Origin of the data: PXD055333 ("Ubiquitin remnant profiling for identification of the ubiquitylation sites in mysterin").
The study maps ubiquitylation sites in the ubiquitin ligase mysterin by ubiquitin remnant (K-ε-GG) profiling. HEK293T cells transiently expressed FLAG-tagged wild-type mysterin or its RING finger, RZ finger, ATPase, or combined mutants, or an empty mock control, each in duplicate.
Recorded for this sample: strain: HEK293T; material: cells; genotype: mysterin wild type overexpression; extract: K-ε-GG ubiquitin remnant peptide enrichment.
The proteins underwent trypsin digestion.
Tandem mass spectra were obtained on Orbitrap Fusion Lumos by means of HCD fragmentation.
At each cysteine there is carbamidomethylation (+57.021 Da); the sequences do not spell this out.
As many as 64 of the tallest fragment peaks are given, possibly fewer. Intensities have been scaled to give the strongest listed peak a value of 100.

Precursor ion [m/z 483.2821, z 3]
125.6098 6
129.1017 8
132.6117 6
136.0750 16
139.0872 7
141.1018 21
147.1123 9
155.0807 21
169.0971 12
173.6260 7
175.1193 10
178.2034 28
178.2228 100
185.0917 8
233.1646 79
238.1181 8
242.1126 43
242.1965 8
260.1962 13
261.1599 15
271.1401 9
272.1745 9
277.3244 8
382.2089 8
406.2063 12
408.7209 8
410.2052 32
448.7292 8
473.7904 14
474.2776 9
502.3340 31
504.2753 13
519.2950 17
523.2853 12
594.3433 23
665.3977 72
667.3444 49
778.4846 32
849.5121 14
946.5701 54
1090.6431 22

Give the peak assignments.
129.1017 y1-18, 136.0750 immonium Y, 141.1018 int(PA-28), 147.1123 y1, 155.0807 int(PG), 169.0971 int(PA), 185.0917 int(SP), 233.1646 a2, 242.1126 int(PGS), 260.1962 y2, 261.1599 b2, 406.2063 int(YK[GG]), 410.2052 int(PGSPA), 473.7904 y7^2+, 502.3340 y3, 519.2950 int(IYK[GG]), 523.2853 int(PGSPAI), 594.3433 y10^2+, 665.3977 y4, 778.4846 y5, 849.5121 y6, 946.5701 y7

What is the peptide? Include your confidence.
LFPGSPAIYK[GG]LK
Confidence: 99%

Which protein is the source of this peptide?
RANBP2-like and GRIP domain-containing protein 1 (RGPD1, P0DJD0), residues 115 to 126; the same sequence is also encoded elsewhere (other genes: 6).

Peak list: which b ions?
b2.